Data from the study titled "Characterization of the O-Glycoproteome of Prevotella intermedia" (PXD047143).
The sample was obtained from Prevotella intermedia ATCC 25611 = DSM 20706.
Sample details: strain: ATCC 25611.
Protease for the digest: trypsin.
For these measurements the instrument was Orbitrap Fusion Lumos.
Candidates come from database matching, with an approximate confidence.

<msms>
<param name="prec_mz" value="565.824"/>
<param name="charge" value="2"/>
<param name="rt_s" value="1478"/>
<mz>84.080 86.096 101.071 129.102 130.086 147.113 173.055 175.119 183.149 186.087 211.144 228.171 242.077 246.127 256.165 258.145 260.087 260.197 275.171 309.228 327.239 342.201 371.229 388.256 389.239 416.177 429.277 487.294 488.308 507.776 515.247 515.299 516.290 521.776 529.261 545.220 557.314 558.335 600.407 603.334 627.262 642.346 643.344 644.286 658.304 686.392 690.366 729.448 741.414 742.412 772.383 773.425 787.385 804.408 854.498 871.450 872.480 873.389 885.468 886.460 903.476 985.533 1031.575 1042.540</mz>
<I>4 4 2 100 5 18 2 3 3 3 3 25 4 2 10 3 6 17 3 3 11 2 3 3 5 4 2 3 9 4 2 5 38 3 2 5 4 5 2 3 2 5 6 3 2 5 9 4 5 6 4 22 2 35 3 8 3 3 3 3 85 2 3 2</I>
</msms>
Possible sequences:
  VKVNSDVELK - near certain
Elemental formula: C49H87N13O17
Theoretical neutral mass: 1129.6343 Da
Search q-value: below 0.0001
Measured neutral mass: 1129.633 Da
Matched peaks: 129.10 (y(1)-H2O), 903.48 (y(8)), 516.29 (y(9)^2), 804.41 (y(7)), 228.17 (b(2)), 147.11 (y(1)), 260.20 (y(2)), 327.24 (b(3)), 690.37 (y(6)), 488.31 (y(4)), 871.45 (b(8)), 742.41 (b(7)), 643.34 (b(6)), 389.24 (y(3)), 130.09 (y(1)-NH3), 557.31 (precursor-NH3^2), 84.08 (imm K-NH3), 86.10 (imm L/I), 507.78 (y(9)-NH3^2), 416.18 (internal-VNSD), 885.47 (y(8)-H2O), 603.33 (y(5)), 371.23 (y(3)-H2O), 1031.58 (y(9)), 309.23 (b(3)-H2O), 211.14 (b(2)-NH3), 787.39 (y(7)-NH3), 342.20 (internal-VEL)
Likely interfering peptide: VGDKEIVLQK/2 at m/z 564.83, with 275.17 (y(2)), 388.26 (y(3)), 529.26 (b(5)), 600.41 (y(5)), 642.35 (b(6)), 729.45 (y(6)), 741.41 (b(7)), 854.50 (b(8))